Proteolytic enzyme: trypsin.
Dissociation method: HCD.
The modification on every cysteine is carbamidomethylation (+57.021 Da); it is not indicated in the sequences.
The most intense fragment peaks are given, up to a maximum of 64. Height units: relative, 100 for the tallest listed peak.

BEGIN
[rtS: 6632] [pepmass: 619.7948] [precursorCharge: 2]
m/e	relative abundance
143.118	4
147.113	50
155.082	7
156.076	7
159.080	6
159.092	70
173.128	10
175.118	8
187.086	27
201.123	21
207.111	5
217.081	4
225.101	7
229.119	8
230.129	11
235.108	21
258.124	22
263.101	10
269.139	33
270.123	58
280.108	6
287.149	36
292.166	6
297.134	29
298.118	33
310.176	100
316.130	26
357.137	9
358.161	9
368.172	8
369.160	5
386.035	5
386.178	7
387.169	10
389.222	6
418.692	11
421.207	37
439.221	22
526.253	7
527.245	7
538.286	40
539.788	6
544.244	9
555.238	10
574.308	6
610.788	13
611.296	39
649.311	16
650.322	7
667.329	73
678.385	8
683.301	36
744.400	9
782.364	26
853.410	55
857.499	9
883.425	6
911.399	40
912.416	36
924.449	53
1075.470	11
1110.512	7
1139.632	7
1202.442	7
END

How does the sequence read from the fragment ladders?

Given a precursor m/z of 619.7948 and a charge of 2+, the neutral mass equals 1237.575 Da.

y series, C-terminal end first, starting from the mass of water plus a proton (19.018):
y1 147.113: +128.095 = K
y2 310.176: +163.063 = Y
y3 439.221: +129.045 = E
y4 538.286: +99.065 = V
y5 667.329: +129.043 = E
y6 853.410: +186.081 = W
y7 924.449: +71.039 = A
y8 1110.512: +186.063 = W
Remainder from the last y ion to MH+: 128.07 = Q

With a calculated mass of 1237.577 Da, QWAWEVEYK is the matched peptide.

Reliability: 0.99
Fragment matches:
* 147.113 = y1
* 310.176 = y2
* 439.221 = y3
* 538.286 = y4
* 667.329 = y5
* 853.410 = y6
* 924.449 = y7
* 1110.512 = y8
* 386.178 = b3
* 292.166 = y2-H2O
* 421.207 = y3-H2O
* 649.311 = y5-H2O
* 418.692 = y6-NH3++
* 297.134 = b2-H2O
* 298.118 = b2-NH3
* 368.172 = b3-H2O
* 369.160 = b3-NH3
* 555.238 = b4-NH3
* 683.301 = b5-H2O
* 782.364 = b6-H2O
* 911.399 = b7-H2O
* 287.149 = a2
* 610.788 = parent-H2O++
* 201.123 = int(EV-CO)
* 229.119 = int(EV)
* 230.129 = int(WA-CO)
* 258.124 = int(WA)
* 316.130 = int(WE)
* 358.161 = int(EVE)
* 159.092 = imm W